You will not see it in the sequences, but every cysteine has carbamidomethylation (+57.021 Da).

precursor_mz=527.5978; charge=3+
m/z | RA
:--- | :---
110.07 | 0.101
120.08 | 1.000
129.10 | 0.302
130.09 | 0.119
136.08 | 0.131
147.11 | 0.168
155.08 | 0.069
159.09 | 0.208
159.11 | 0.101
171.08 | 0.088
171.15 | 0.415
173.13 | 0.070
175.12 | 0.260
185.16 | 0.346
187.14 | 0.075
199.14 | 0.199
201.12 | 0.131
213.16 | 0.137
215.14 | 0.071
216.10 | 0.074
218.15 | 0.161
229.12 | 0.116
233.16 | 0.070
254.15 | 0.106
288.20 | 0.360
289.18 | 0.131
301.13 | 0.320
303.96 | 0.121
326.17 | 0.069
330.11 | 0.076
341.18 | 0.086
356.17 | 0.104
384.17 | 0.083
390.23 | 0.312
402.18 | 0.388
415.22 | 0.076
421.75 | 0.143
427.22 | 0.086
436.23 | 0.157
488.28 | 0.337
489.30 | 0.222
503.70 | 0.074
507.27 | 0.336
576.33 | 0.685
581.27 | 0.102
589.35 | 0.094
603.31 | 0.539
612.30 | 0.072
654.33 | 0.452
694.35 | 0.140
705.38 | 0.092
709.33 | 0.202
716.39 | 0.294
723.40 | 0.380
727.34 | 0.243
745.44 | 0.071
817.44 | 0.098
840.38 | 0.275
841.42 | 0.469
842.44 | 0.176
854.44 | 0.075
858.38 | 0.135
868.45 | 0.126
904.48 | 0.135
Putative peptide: YHTPLDMFSVTAAK
Certainty: 99%
Chemical formula: C72H109N17O21S
Calculated monoisotopic mass: 1579.7705 Da
Precursor error: +0.7 ppm
Matched intensity: 42%
Backbone bonds with an ion: 9 of 13
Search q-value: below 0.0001
Precursor neutral mass: 1579.772 Da
Peaks accounted for: 110.07 (imm. H) | 120.08 (imm. F) | 129.10 (y_1-H2O) | 130.09 (y_1-NH3) | 136.08 (imm. Y) | 147.11 (y_1) | 201.12 (y_2-NH3) | 218.15 (y_2) | 229.12 (LD internal) | 289.18 (y_3) | 301.13 (b_2) | 326.17 (PLD internal) | 384.17 (b_3-H2O) | 390.23 (y_4) | 402.18 (b_3) | 427.22 (TPLD internal) | 576.33 (y_6) | 709.33 (b_6-H2O) | 723.40 (y_7) | 727.34 (b_6) | 854.44 (y_8) | 858.38 (b_7)
Apparently also in the isolation window: GGTWFAGFGR, 2+, precursor 528.26. Ions: 175.12 (y_1) | 216.10 (b_3) | 436.23 (y_4) | 507.27 (y_5) | 654.33 (y_6)

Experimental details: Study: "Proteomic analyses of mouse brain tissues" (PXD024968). Sample: Mus musculus. The protease here was trypsin. The spectra come from Q Exactive HF, and fragmentation was by HCD.